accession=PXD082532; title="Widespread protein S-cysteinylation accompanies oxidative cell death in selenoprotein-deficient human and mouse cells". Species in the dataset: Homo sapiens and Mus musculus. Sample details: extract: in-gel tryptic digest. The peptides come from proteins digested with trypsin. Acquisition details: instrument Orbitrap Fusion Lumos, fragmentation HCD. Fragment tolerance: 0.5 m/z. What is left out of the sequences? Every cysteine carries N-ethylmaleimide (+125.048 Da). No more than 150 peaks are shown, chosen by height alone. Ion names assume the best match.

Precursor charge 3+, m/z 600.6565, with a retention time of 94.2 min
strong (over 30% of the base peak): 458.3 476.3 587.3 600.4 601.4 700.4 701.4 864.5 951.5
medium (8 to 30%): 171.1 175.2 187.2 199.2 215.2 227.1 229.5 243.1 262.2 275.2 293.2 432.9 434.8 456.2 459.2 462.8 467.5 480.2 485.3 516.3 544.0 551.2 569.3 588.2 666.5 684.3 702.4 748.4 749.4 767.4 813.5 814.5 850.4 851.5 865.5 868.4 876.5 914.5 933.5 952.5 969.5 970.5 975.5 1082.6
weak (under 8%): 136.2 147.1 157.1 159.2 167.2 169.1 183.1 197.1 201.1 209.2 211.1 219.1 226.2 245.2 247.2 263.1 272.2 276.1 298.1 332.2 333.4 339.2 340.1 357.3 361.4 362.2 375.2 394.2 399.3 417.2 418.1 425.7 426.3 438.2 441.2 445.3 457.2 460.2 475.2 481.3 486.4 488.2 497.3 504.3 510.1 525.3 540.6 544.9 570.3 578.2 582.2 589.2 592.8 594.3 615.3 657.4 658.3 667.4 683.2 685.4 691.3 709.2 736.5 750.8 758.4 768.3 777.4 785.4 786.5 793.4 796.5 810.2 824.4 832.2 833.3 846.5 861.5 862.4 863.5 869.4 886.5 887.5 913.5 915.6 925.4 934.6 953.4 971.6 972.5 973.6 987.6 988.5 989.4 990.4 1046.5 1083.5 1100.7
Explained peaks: [(175.2, "y1+"), (262.2, "y2+"), (275.2, "b2-H2O+"), (293.2, "b2+"), (361.4, "y3+"), (434.8, "b7-H2O++"), (456.2, "b3+"), (457.2, "b3+ isotope"), (458.3, "y4+"), (459.2, "y4+ isotope"), (485.3, "b8-H2O++"), (551.2, "b4-H2O+ or b9++"), (569.3, "b4+"), (587.3, "y5+"), (588.2, "y5+ isotope"), (684.3, "b5+"), (700.4, "y6+"), (701.4, "y6+ isotope"), (767.4, "b6-H2O+"), (768.3, "b6-H2O+ isotope"), (785.4, "b6+"), (813.5, "y7+ or b14++"), (868.4, "b7-H2O+"), (869.4, "b7-H2O+ isotope"), (886.5, "b7+"), (887.5, "b7+ isotope"), (914.5, "y8+"), (915.6, "y8+ isotope"), (987.6, "b8+"), (1082.6, "b9-H2O+"), (1083.5, "b9-H2O+ isotope"), (1100.7, "b9+")]
Sequence: (+42.01)-IHYLDTTTLIEPVSR
ID confidence: 70%
Other contenders: another sequence or form (confidence 30%)